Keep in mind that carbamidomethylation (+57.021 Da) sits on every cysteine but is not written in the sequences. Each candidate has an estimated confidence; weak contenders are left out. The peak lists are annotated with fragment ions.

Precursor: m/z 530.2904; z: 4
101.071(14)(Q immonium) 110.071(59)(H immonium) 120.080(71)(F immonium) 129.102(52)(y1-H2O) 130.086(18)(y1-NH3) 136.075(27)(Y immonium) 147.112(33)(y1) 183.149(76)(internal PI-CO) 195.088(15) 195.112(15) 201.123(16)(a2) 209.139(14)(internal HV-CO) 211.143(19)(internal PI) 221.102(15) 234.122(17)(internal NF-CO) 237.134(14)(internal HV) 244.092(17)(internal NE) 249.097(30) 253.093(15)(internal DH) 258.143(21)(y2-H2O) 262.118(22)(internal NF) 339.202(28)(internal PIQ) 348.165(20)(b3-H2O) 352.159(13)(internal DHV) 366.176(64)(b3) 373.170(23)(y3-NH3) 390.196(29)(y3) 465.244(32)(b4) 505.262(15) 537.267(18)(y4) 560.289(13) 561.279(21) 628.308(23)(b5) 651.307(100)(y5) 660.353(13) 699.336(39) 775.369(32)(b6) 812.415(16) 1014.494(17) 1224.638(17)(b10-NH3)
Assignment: IDHVYFKPIQLINFNEK (very high, 99%)
Modifications: none | Precursor error: +0.7 ppm | Cleavages seen: 8 of 16 | Protein: Eukaryotic translation initiation factor 3 subunit C (NIP1, A0AAV5QDJ2) | Position in protein: 429-445

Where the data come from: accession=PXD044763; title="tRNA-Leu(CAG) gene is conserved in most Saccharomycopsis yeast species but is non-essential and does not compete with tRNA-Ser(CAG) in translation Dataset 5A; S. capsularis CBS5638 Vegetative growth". The sample under study is from Saccharomycopsis capsularis. Recorded for this sample: strain: CBS5638; material: cells; time: 3 days (vegetative growth); medium: YPD agar. The proteins underwent trypsin digestion. MS used: Q Exactive. Charge deconvolution was applied to those fragments whose charge was readable.